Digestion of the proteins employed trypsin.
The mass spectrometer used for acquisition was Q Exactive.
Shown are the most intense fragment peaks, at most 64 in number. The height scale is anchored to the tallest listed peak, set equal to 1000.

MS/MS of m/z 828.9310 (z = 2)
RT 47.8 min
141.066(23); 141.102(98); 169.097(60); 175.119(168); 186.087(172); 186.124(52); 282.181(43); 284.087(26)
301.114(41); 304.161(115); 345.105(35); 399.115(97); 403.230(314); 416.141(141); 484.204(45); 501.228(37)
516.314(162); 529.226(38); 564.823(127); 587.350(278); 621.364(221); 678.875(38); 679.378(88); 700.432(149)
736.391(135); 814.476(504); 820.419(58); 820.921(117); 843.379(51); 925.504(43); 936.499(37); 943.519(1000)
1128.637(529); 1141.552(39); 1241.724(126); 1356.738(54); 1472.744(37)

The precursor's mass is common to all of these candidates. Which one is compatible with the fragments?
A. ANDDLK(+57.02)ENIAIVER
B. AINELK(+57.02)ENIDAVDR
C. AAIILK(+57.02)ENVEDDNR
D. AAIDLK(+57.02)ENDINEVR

Option A. Matches (b and y ions) = 21 for A, 2 for B, 1 for C and 2 for D.

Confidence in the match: good
Marked peaks: [(175.12, "y1"), (186.09, "b2"), (284.09, "b3-NH3"), (301.11, "b3"), (304.16, "y2"), (345.11, "internal NDD"), (399.12, "b4-NH3"), (403.23, "y3"), (416.14, "b4"), (501.23, "a5"), (516.31, "y4"), (529.23, "b5"), (564.82, "y9 2+"), (587.35, "y5"), (621.36, "y10 2+"), (678.88, "y11 2+"), (700.43, "y6"), (736.39, "y12 2+"), (814.48, "y7"), (820.42, "prec-NH3 2+"), (843.38, "b7"), (925.50, "y8-H2O"), (943.52, "y8"), (1128.64, "y9"), (1141.55, "b10"), (1241.72, "y10"), (1356.74, "y11")]